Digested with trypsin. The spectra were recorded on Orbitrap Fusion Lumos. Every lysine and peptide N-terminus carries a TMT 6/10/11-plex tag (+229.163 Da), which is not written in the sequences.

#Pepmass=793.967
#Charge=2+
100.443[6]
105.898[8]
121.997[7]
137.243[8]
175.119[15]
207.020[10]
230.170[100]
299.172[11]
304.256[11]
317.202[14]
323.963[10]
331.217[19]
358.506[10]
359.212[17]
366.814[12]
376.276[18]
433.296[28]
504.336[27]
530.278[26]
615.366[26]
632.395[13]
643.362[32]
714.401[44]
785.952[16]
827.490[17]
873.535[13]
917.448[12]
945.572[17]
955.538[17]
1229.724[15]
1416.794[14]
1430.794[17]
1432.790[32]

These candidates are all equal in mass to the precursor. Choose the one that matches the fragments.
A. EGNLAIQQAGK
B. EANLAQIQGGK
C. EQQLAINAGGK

Choice A, EGNLAIQQAGK.

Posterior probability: 0.99
Fragment annotation: 376.276 = y(1) | 433.296 = y(2) | 504.336 = y(3) | 632.395 = y(4) | 873.535 = y(6) | 359.212 = b(1) | 530.278 = b(3) | 643.362 = b(4) | 714.401 = b(5) | 827.490 = b(6) | 955.538 = b(7) | 615.366 = y(4)-NH3 | 331.217 = a(1) | 299.172 = int(NLA) | 230.170 = cleaved tag